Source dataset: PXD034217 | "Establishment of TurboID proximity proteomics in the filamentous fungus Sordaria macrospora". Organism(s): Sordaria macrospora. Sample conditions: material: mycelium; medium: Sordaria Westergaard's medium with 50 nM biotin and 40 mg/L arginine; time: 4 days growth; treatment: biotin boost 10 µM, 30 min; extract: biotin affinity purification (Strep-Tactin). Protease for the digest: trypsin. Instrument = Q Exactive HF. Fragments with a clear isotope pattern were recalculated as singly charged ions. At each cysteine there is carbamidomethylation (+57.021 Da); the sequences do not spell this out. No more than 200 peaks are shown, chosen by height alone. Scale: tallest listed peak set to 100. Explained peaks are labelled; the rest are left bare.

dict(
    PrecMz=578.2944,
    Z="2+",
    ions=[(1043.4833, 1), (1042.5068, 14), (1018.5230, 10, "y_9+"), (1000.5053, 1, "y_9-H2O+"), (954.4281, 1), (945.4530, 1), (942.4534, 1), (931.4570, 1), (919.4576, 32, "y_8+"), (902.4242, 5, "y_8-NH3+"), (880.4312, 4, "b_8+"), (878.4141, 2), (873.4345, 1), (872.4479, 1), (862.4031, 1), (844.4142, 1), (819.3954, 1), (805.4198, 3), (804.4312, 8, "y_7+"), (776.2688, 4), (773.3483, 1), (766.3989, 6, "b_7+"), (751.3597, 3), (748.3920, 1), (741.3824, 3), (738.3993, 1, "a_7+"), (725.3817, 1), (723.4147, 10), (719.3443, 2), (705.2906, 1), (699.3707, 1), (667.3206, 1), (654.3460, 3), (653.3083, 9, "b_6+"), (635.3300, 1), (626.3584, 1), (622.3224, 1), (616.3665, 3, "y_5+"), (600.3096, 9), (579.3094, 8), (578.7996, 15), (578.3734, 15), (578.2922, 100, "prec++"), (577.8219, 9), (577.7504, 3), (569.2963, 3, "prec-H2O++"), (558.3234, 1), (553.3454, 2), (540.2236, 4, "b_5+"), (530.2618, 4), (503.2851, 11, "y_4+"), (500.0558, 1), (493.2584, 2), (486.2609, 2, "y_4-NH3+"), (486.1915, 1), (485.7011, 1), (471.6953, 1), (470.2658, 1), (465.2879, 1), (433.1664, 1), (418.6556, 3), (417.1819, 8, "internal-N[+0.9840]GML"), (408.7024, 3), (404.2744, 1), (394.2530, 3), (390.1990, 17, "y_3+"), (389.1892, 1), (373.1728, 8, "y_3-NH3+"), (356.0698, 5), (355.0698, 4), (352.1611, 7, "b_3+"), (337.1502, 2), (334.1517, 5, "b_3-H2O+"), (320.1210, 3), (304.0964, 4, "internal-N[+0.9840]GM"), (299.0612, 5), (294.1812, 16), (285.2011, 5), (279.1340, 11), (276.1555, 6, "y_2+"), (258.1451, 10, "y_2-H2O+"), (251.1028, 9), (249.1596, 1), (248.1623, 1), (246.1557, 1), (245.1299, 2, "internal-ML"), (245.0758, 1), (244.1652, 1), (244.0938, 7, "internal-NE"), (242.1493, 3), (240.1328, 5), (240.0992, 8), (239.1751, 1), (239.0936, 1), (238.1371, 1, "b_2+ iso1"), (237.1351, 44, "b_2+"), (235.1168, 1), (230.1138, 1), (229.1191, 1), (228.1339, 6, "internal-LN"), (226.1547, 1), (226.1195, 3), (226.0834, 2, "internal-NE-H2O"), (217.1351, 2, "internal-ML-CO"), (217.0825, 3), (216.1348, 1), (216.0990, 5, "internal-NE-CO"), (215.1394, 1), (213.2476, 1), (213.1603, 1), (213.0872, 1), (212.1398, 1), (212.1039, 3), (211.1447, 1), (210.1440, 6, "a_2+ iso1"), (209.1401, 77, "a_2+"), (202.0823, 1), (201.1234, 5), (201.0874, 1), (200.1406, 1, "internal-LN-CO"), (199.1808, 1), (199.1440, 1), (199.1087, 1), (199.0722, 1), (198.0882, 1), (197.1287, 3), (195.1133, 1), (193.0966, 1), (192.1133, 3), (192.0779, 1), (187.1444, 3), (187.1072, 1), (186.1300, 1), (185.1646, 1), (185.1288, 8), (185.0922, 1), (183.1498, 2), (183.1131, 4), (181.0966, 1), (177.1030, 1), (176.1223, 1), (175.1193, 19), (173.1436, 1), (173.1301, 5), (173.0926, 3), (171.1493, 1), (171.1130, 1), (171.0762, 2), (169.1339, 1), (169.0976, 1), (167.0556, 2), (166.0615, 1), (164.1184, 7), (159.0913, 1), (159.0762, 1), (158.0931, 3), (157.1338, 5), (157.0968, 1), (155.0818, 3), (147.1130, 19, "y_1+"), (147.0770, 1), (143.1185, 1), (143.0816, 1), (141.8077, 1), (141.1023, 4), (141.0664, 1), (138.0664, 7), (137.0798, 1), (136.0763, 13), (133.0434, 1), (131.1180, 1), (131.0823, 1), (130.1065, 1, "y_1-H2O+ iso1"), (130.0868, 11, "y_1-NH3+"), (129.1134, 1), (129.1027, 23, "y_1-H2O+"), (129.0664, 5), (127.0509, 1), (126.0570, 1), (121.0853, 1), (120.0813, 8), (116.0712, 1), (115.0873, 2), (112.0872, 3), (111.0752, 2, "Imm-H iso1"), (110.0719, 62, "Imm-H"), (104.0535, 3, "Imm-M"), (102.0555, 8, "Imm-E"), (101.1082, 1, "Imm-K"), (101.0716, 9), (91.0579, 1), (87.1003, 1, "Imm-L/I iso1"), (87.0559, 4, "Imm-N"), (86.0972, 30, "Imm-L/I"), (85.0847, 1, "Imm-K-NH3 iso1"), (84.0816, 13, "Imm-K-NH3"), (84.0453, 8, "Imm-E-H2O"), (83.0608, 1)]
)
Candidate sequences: {"HVN[+0.9840]GMLLNEK": "99%"}
Modifications: deamidation on N3
Chemical formula: C49H82N14O16S
Error: -1.0 ppm
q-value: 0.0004
Species: Sordaria macrospora
Order taken from the database: G4-M5